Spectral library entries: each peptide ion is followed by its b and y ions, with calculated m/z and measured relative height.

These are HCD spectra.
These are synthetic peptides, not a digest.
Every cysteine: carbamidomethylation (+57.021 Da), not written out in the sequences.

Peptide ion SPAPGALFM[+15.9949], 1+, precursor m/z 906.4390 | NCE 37
166.0532(652) "y(1)"
185.0921(447) "b(2)"
256.1292(415) "b(3)"
313.1216(999) "y(2)"
353.1819(49) "b(4)"
410.2034(87) "b(5)"
481.2405(289) "b(6)"
497.2428(43) "y(4)"
554.2643(28) "y(5)"
594.3246(115) "b(7)"
651.3171(485) "y(6)"
722.3542(22) "y(7)"
741.3930(27) "b(8)"
819.4069(7) "y(8)"

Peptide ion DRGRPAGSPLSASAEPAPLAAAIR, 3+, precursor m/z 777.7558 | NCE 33
175.1190(295) "y(1)"
243.1326(65) "b(4) 2+"
272.1353(53) "b(2)"
288.2030(17) "y(2)"
327.1775(8) "b(6) 2+"
329.1568(7) "b(3)"
355.6883(18) "b(7) 2+"
356.2292(242) "y(7) 2+"
359.2401(32) "y(3)"
391.7478(25) "y(8) 2+"
399.2043(71) "b(8) 2+"
430.2773(46) "y(4)"
440.2742(110) "y(9) 2+"
447.7307(14) "b(9) 2+"
485.2579(71) "b(4)"
501.3144(105) "y(5)"
504.2727(92) "b(10) 2+"
547.7887(107) "b(11) 2+"
582.3107(8) "b(5)"
583.3073(110) "b(12) 2+"
614.3984(37) "y(6)"
626.8233(170) "b(13) 2+"
653.3478(26) "b(6)"
662.3419(196) "b(14) 2+"
710.3693(11) "b(7)"
711.4512(381) "y(7)"
726.8631(999) "b(15) 2+"
775.3895(69) "b(16) 2+"
782.4883(104) "y(8)"
797.4012(75) "b(8)"
810.9081(257) "b(17) 2+"
879.5411(979) "y(9)"
915.9765(32) "b(19) 2+"
924.0047(37) "y(20) 2+"
951.4951(43) "b(20) 2+"
987.0136(47) "b(21) 2+"
1008.5837(157) "y(10)"
1022.5322(75) "b(22) 2+"
1030.5660(61) "y(22) 2+"
1079.0742(44) "b(23) 2+"
1079.6207(125) "y(11)"
1165.6073(13) "b(12)"
1166.6528(102) "y(12)"
1237.6899(51) "y(13)"
1324.7219(53) "y(14)"
1452.7190(25) "b(15)"
1534.8588(26) "y(16)"

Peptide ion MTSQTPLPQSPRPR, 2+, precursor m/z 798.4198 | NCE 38
175.1190(316) "y(1)"
233.0954(540) "b(2)"
272.1717(426) "y(2)"
419.2381(590) "y(7) 2+"
448.1860(138) "b(4)"
475.7802(57) "y(8) 2+"
524.3065(528) "y(9) 2+"
525.3256(90) "y(4)"
549.2337(99) "b(5)"
574.8304(184) "y(10) 2+"
612.3576(176) "y(5)"
682.3757(281) "y(12) 2+"
732.8995(94) "y(13) 2+"
837.4689(799) "y(7)"
950.5530(82) "y(8)"
1047.6058(999) "y(9)"
1148.6534(184) "y(10)"

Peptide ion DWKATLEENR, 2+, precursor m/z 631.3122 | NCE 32
175.1190(47) "y(1)"
289.1619(71) "y(2)"
302.1135(110) "b(2)"
418.2045(74) "y(3)"
430.2085(27) "b(3)"
480.7591(381) "y(8) 2+"
501.2456(133) "b(4)"
544.2563(4) "b(9) 2+"
547.2471(123) "y(4)"
573.7988(150) "y(9) 2+"
602.2933(28) "b(5)"
660.3311(168) "y(5)"
715.3774(10) "b(6)"
761.3788(530) "y(6)"
832.4159(999) "y(7)"
844.4199(5) "b(7)"
960.5109(205) "y(8)"
1087.5055(4) "b(9)"

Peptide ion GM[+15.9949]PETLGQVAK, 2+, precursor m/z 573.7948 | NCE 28
147.1128(16) "y(1)"
205.0641(191) "b(2)"
218.1499(22) "y(2)"
317.2183(9) "y(3)"
431.1595(8) "b(4)"
445.2769(8) "y(4)"
471.7664(999) "y(9) 2+"
502.2984(67) "y(5)"
532.2072(4) "b(5)"
545.2841(10) "y(10) 2+"
615.3824(43) "y(6)"
645.2913(4) "b(6)"
702.3127(1) "b(7)"
716.4301(152) "y(7)"
845.4727(44) "y(8)"
929.4397(1) "b(9)"
942.5255(800) "y(9)"

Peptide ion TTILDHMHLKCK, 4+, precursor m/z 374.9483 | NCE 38
147.1128(715) "y(1)"
203.1026(80) "b(2)"
274.6649(23) "y(4) 2+"
307.1435(999) "y(2)"
341.1819(20) "b(6) 2+"
343.1943(38) "y(5) 2+"
356.8408(21) "y(8) 3+"
408.7146(40) "y(6) 2+"
435.2384(380) "y(3)"
477.2440(244) "y(7) 2+"
534.7575(103) "y(8) 2+"
548.3225(215) "y(4)"
591.2996(82) "y(9) 2+"
685.3814(277) "y(5)"
816.4219(201) "y(6)"
953.4808(28) "y(7)"

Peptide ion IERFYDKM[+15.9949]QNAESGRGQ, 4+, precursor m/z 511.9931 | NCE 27
147.0764(21) "y(1)"
200.1212(2) "b(3) 2+"
204.0979(15) "y(2)"
209.1139(3) "y(4) 2+"
243.1339(34) "b(2)"
252.6299(100) "y(5) 2+"
273.6554(7) "b(4) 2+"
317.1512(9) "y(6) 2+"
352.6697(11) "y(7) 2+"
355.1870(11) "b(5) 2+"
360.1990(13) "y(3)"
367.1795(1) "b(8) 3+"
399.2350(39) "b(3)"
409.8658(12) "b(9) 3+"
412.7005(33) "b(6) 2+"
417.2205(213) "y(4)"
447.8800(131) "b(10) 3+"
471.5591(119) "b(11) 3+"
476.7480(7) "b(7) 2+"
504.2525(999) "y(5)"
514.5733(9) "b(12) 3+"
543.5840(7) "b(13) 3+"
546.3035(21) "b(4)"
550.2657(16) "b(8) 2+"
601.6128(22) "y(15) 3+"
611.2856(13) "y(11) 2+"
614.2950(77) "b(9) 2+"
614.6248(3) "b(15) 3+"
633.2951(400) "y(6)"
644.6270(82) "y(16) 3+"
668.7991(15) "y(12) 2+"
671.3165(166) "b(10) 2+"
704.3322(62) "y(7)"
706.8350(90) "b(11) 2+"
709.3668(30) "b(5)"
750.3308(3) "y(13) 2+"
771.3563(15) "b(12) 2+"
818.3751(5) "y(8)"
824.3937(42) "b(6)"
952.4887(11) "b(7)"
1099.5240(4) "b(8)"